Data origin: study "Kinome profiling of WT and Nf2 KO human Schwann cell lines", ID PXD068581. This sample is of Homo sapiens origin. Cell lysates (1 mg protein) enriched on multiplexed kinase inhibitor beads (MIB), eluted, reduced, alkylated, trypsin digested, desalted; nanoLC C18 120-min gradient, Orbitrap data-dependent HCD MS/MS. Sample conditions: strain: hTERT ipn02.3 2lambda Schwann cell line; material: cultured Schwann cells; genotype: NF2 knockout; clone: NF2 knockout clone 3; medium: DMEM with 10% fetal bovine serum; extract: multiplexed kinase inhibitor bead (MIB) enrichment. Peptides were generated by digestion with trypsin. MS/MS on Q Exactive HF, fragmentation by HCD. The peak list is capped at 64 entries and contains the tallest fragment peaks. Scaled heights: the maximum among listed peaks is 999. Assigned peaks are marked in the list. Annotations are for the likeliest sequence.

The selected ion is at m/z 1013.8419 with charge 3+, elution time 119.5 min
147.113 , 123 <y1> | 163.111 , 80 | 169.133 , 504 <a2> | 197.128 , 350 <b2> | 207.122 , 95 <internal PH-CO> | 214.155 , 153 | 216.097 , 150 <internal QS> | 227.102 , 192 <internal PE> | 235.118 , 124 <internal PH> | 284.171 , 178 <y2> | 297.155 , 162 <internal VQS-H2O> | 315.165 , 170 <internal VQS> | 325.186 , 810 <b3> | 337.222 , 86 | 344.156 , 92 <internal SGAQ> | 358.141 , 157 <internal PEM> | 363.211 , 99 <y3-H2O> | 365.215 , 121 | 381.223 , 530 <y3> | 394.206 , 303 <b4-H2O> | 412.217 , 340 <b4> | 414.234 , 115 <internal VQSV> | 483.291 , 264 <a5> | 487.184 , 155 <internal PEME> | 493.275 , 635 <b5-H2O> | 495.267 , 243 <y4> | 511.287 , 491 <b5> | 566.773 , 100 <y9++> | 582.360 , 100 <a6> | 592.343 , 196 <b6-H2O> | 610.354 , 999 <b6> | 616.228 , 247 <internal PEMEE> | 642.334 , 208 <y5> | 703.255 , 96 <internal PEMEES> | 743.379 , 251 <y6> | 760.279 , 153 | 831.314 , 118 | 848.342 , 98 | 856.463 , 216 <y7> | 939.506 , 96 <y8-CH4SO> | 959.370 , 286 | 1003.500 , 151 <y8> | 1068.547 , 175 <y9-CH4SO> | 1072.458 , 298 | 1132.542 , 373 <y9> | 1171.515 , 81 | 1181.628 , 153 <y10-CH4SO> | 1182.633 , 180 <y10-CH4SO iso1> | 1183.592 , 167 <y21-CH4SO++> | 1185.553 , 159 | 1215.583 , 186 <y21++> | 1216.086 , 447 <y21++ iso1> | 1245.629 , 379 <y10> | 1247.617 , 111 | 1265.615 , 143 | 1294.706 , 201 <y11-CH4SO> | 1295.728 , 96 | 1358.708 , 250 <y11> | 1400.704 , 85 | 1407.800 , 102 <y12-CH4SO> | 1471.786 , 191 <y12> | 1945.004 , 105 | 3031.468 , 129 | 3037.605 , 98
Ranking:
1. PVQSVVPEMEESGAQLLLEM(ox)LTFNPHK (confidence 0.99)
Molecular formula: C134H215N33O43S2
Calculated monoisotopic mass: 3038.5093 Da
Matched intensity: 83%
Bond coverage: 17 of 26
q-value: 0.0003
Source protein: Cyclin-dependent kinase 4 (CDK4, P11802)
Position in protein: 256-282
Organism: Homo sapiens
Observed mass: 3038.504 Da
Order not fixed by the main ion series: P1-V2, P7-Q15